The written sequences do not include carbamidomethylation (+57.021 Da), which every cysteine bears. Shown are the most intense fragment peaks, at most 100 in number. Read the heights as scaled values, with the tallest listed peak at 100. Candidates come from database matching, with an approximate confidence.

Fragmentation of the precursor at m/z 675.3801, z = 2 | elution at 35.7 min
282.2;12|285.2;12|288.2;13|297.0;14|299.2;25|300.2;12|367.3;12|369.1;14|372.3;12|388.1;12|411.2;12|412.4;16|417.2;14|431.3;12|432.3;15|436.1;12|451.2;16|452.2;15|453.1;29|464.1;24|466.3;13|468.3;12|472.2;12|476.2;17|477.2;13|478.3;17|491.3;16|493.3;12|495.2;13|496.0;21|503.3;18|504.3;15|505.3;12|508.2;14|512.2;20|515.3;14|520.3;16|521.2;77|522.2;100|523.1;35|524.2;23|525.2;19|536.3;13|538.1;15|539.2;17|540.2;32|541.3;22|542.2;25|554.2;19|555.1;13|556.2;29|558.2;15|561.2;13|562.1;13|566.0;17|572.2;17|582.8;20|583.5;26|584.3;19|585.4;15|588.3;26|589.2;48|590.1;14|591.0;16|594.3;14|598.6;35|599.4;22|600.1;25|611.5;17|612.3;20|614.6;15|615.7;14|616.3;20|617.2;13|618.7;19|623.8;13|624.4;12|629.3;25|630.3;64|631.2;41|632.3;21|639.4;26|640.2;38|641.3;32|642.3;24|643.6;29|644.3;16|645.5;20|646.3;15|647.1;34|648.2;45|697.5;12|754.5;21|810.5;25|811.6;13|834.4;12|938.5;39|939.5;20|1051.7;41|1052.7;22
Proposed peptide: NALLQINEHVAK - 99%
Mods: none; Molecular formula: C59H100N18O18; Calculated mass: 1348.7463 Da; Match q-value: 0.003; Observed mass: 1348.746 Da
Peaks accounted for: y9 (1051.7), y8 (938.5), b5 (540.2), b3 (299.2), y7 (810.5), y9 iso1 (1052.7), y8 iso1 (939.5), b4 (412.4), y7 iso1 (811.6), b3-NH3 (282.2)

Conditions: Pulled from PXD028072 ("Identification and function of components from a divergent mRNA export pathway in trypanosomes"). Sample from Trypanosoma cruzi Dm28c. Conditions of this sample: strain: Dm28c; genotype: wild type. The sample was digested using trypsin. Mass spectrometer used: LTQ Orbitrap XL ETD. The fragment scans are low resolution (about ±0.5 m/z).